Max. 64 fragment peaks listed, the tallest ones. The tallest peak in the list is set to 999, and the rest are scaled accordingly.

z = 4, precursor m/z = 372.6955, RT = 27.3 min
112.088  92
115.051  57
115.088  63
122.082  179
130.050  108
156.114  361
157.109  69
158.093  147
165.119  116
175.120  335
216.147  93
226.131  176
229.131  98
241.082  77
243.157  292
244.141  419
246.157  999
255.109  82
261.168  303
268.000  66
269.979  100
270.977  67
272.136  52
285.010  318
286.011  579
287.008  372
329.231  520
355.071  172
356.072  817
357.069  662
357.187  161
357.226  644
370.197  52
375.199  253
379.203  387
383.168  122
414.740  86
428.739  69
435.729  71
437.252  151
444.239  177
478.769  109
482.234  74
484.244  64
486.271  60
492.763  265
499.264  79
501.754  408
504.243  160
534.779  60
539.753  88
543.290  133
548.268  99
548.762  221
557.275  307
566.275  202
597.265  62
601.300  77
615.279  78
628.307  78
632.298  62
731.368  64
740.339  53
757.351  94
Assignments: {"y1": 175.120, "y2": 246.157, "y3": 375.199, "y4": 504.243, "y5": 632.298, "y6": 731.368, "y7++": 444.239, "y8++": 501.754, "y9++": 566.275, "b2": 244.141, "b3": 357.226, "b4": 486.271, "b5": 601.300, "b6++": 379.203, "b7++": 428.739, "b8++": 492.763, "y1-H2O": 157.109, "y1-NH3": 158.093, "y2-NH3": 229.131, "y3-H2O": 357.187, "y5-NH3": 615.279, "y7-NH3++": 435.729, "y9-H2O++": 557.275, "b2-H2O": 226.131, "b6-H2O++": 370.197, "a2": 216.147, "a3": 329.231, "int DR": 272.136, "int DRVQ": 499.264, "R-NH3 immonium": 112.088}
Leading candidate: RSIEDRVQEEAR
Assignment confidence: almost certain, 99%
Modified residues: none
Chemical formula: C59H102N22O23
Theoretical neutral mass: 1486.7488 Da
Precursor error: +2.7 ppm
Share of listed intensity explained: 51%
Precursor neutral mass: 1486.753 Da
Stretches of unproven order: R1-S2

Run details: Species of origin: Homo sapiens. The proteins had been digested by trypsin. The experiment used HCD for fragmentation.